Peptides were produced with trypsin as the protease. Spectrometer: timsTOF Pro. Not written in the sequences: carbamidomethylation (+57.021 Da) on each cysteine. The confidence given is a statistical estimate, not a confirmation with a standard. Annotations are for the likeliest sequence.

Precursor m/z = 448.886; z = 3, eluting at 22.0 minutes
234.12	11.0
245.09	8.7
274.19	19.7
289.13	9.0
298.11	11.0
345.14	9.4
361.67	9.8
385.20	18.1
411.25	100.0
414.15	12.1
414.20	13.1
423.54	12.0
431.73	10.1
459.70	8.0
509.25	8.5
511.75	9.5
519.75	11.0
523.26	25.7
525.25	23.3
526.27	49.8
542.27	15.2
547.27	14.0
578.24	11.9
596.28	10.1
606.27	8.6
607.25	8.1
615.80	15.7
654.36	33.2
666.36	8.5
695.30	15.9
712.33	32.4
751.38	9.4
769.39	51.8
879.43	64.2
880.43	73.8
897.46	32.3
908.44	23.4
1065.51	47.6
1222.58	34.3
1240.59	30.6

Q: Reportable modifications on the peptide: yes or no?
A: Negative.

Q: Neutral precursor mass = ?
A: 1343.636 Da, the result of (m/z minus 1.00728) times 3.

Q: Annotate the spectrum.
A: 274.19 [y2] | 411.25 [y3] | 526.27 [y4] | 654.36 [y5] | 769.39 [y6] | 385.20 [y6++] | 897.46 [y7] | 542.27 [y8++] | 615.80 [y9++] | 509.25 [y4-NH3] | 751.38 [y6-H2O] | 879.43 [y7-H2O] | 880.43 [y7-NH3] | 1065.51 [y8-H2O] | 245.09 [b2-NH3] | 234.12 [a2]

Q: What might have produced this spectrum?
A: NFWQDKDHVR
Assignment confidence: firm, 99%

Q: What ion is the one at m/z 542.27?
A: That peak, m/z 542.27, is y8++: the last 8 residues (WQDKDHVR), charge 2+.

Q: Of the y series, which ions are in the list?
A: y2, y3, y4, y5, y6, y7, y8 and y9.